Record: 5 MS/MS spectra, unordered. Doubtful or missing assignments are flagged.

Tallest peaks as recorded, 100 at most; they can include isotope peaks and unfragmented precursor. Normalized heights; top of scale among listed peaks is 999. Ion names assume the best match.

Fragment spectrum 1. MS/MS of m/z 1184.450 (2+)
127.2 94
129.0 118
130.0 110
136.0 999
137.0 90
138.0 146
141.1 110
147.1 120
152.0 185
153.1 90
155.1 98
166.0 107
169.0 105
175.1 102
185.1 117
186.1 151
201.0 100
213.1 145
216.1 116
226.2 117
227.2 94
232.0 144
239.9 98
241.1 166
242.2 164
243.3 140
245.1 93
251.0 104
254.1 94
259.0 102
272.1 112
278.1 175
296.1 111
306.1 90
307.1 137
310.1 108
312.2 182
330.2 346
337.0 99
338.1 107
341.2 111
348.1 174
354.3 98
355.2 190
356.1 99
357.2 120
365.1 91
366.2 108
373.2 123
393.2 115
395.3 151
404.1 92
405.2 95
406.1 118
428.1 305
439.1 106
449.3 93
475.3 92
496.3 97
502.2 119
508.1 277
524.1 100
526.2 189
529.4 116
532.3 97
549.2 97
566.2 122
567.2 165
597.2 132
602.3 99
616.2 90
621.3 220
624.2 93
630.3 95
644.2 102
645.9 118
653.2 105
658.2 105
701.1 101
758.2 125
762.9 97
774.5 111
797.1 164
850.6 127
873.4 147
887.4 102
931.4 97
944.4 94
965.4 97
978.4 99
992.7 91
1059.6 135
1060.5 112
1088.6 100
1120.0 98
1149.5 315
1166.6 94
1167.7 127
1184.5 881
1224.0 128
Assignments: nothing assigned
Suggested sequence: no confident match

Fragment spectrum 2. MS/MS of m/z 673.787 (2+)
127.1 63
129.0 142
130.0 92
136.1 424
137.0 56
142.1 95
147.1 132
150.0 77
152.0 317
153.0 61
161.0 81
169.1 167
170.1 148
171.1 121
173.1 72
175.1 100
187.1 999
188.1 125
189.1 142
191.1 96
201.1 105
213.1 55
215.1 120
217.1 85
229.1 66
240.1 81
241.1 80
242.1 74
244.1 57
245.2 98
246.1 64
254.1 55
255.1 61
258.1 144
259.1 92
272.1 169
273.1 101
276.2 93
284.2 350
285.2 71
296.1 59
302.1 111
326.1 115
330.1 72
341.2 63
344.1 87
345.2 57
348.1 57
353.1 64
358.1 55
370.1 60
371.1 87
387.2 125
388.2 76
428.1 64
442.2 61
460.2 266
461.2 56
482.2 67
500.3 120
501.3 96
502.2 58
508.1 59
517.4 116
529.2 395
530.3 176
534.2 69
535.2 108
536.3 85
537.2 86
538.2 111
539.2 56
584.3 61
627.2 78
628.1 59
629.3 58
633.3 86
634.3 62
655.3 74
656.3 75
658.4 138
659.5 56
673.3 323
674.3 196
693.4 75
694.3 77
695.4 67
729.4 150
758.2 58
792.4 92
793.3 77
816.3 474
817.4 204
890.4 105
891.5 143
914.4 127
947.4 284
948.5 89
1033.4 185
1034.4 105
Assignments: 175.1 (y1+) | 460.2 (y4+) | 627.2 (y5+) | 914.4 (y8+) | 189.1 (b2+) | 302.1 (b3+) | 244.1 (y2-H2O+) | 245.2 (y2-NH3+) | 442.2 (y4-H2O+) | 529.2 (y5-H3PO4+) | 658.4 (y6-H3PO4+) | 729.4 (y7-H3PO4+) | 816.3 (y8-H3PO4+) | 947.4 (y9-H3PO4+) | 284.2 (b3-H2O+) | 161.0 (a2+) | 461.2 (y4+ isotope) | 530.3 (y5-H3PO4+ isotope) | 659.5 (y6-H3PO4+ isotope) | 817.4 (y8-H3PO4+ isotope) | 948.5 (y9-H3PO4+ isotope)
Suggested sequence: TSLMSAES[Phospho]PTSR (95%)
Matched intensity: 29%
Species: Mus musculus

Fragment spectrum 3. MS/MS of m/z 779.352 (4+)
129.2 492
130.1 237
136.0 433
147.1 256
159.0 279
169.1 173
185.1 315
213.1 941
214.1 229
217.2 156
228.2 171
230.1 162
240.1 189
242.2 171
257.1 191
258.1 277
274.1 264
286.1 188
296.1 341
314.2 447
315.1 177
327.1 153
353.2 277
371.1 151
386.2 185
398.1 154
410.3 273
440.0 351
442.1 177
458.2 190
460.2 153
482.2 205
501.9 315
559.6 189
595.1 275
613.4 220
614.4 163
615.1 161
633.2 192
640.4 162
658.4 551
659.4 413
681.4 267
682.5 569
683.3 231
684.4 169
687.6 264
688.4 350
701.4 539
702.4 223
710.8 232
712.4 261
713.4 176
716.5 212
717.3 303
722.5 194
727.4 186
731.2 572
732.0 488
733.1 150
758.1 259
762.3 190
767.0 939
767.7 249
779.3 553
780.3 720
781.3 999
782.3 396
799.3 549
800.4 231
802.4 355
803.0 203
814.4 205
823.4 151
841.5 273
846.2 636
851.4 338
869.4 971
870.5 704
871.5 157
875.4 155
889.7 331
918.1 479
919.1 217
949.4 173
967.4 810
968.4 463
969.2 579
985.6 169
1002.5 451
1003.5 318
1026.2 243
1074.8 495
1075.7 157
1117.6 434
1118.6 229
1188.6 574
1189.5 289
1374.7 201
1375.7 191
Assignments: 147.1 (y1+) | 658.4 (y6+) | 814.4 (y7+) | 1002.5 (y9+) | 501.9 (y9++) | 1117.6 (y10+) | 1188.6 (y11+) | 1374.7 (y13+) | 767.0 (y15++) | 802.4 (y16++) | 846.2 (y17++) | 889.7 (y18++) | 918.1 (y19++) | 1026.2 (y21++) | 1074.8 (y22++) | 242.2 (b2+) | 712.4 (b6+) | 799.3 (b7+) | 967.4 (b9+) | 129.2 (y1-H2O+) | 258.1 (y2-NH3+) | 386.2 (y3-NH3+) | 640.4 (y6-H2O+) | 701.4 (b7-H3PO4+) | 869.4 (b9-H3PO4+) | 949.4 (b9-H2O+) | 702.4 (b7-H3PO4+ isotope) | 800.4 (b7+ isotope) | 968.4 (b9+ isotope) | 1003.5 (y9+ isotope) | 1118.6 (y10+ isotope) | 1189.5 (y11+ isotope) | 1375.7 (y13+ isotope)
Suggested sequence: KLS[Phospho]SSESPAPDTGSSAASGEADTSRPGTQQK (35%); or KLSS[Phospho]SESPAPDTGSSAASGEADTSRPGTQQK (30%); or KLSSS[Phospho]ESPAPDTGSSAASGEADTSRPGTQQK (20%); or KLSSSES[Phospho]PAPDTGSSAASGEADTSRPGTQQK (10%)
Too few site-determining ions to place the modification firmly.
Species: Mus musculus

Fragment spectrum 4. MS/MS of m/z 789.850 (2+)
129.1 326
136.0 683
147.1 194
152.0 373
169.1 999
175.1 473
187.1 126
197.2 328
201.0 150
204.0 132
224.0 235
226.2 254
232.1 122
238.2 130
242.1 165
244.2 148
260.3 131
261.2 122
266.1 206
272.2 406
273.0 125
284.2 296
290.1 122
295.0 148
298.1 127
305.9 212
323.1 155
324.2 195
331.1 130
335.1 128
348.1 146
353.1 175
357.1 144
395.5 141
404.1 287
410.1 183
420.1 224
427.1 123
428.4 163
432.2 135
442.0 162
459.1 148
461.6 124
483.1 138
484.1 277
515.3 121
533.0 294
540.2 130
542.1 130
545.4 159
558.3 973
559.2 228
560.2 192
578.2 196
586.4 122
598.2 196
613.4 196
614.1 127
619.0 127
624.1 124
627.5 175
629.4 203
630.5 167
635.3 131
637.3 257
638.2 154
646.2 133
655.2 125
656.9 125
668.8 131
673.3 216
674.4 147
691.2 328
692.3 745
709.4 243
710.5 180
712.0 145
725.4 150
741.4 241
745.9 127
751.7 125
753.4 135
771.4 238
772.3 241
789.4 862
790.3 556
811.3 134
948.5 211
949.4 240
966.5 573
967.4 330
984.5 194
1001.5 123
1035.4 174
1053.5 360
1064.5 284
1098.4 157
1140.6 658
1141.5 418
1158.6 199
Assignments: 175.1 (y1+) | 404.1 (y3+) | 558.3 (y5+) | 725.4 (y6+) | 967.4 (y8+) | 1064.5 (y9+) | 533.0 (y9++) | 242.1 (b3+) | 428.4 (b5+) | 515.3 (b6+) | 741.4 (y7-H3PO4+) | 949.4 (y8-H2O+) | 966.5 (y9-H3PO4+) | 1053.5 (y10-H3PO4+) | 1140.6 (y11-H3PO4+) | 224.0 (b3-H2O+) | 559.2 (y5+ isotope) | 1141.5 (y11-H3PO4+ isotope)
Suggested sequence: GSPVSSPQNS[Phospho]PGTQR (98%)
Matched intensity: 26%
Species: Mus musculus

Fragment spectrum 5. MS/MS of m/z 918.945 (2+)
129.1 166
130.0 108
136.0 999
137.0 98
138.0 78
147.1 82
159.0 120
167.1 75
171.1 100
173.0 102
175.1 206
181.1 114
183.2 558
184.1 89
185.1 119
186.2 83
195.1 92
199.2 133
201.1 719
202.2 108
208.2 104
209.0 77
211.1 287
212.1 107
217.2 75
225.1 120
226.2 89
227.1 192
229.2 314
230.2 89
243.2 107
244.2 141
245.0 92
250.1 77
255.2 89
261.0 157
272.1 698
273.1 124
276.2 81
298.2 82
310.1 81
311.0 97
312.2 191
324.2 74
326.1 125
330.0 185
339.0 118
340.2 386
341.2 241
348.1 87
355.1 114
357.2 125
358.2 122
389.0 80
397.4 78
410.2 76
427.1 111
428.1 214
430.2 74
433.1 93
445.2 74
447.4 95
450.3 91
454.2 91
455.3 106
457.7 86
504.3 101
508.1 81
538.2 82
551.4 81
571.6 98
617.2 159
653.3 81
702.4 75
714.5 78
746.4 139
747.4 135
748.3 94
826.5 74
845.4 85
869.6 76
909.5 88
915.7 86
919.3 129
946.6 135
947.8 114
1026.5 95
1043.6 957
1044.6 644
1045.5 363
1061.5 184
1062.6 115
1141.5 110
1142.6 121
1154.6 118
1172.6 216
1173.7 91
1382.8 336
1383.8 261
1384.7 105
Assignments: 175.1 (y1+) | 272.1 (y2+) | 1044.6 (y8+) | 1141.5 (y9+) | 1383.8 (y11+) | 229.2 (b2+) | 357.2 (b3+) | 454.2 (b4+) | 255.2 (y2-NH3+) | 504.3 (y4-H3PO4+) | 746.4 (y6-H3PO4+) | 826.5 (y6-H2O+) | 946.6 (y8-H3PO4+) | 1026.5 (y8-H2O+) | 1043.6 (y9-H3PO4+) | 1172.6 (y10-H3PO4+) | 1382.8 (y12-H3PO4+) | 211.1 (b2-H2O+) | 340.2 (b3-NH3+) | 201.1 (a2+) | 136.0 (Imm-Y) | 1045.5 (y8+ isotope) | 1173.7 (y10-H3PO4+ isotope) | 1384.7 (y11+ isotope)
Suggested sequence: DLQPLEPTVELYS[Phospho]PR (99%)
Matched intensity: 47%
Species: Mus musculus

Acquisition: Source species: Mus musculus. Measured on Orbitrap Fusion Lumos. MS2 resolution: low (0.5 m/z tolerance).